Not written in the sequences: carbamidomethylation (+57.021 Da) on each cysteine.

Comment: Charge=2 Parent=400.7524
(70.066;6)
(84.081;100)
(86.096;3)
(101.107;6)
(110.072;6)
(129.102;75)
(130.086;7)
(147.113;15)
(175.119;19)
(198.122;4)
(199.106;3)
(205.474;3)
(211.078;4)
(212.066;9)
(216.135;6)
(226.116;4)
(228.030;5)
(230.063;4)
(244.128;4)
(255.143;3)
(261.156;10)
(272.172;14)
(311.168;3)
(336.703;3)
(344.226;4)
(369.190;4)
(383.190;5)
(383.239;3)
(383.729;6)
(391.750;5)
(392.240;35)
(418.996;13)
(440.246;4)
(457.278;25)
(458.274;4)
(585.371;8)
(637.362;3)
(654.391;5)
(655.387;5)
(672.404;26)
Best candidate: KSKPVNK - very strong, 99%
Modifications: none | Bond coverage: 5 of 6 | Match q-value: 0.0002 | Order not fixed by the main ion series: P4-V5
Peak labels:
(70.066;6) [P immonium]
(84.081;100) [K-NH3 immonium]
(86.096;3) [unknown]
(101.107;6) [a1]
(110.072;6) [unknown]
(129.102;75) [y1-H2O]
(130.086;7) [y1-NH3]
(147.113;15) [y1]
(175.119;19) [unknown]
(198.122;4) [b2-H2O]
(199.106;3) [b2-NH3]
(205.474;3) [unknown]
(211.078;4) [unknown]
(212.066;9) [unknown]
(216.135;6) [b2]
(226.116;4) [unknown]
(228.030;5) [unknown]
(230.063;4) [unknown]
(244.128;4) [y2-NH3]
(255.143;3) [unknown]
(261.156;10) [y2]
(272.172;14) [unknown]
(311.168;3) [unknown]
(336.703;3) [y6(2+)]
(344.226;4) [b3]
(369.190;4) [unknown]
(383.190;5) [unknown]
(383.239;3) [unknown]
(383.729;6) [unknown]
(391.750;5) [parent-H2O(2+)]
(392.240;35) [parent-NH3(2+)]
(418.996;13) [unknown]
(440.246;4) [y4-NH3]
(457.278;25) [y4]
(458.274;4) [unknown]
(585.371;8) [y5]
(637.362;3) [b6-NH3]
(654.391;5) [b6]
(655.387;5) [y6-NH3]
(672.404;26) [y6]

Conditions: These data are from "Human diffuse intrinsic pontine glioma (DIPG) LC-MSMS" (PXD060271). This one is from Homo sapiens. Sample conditions: material: cells; extract: anti-Flag immunoprecipitation. Proteins were digested with trypsin. Fragment spectra were generated by HCD and measured on Q Exactive HF.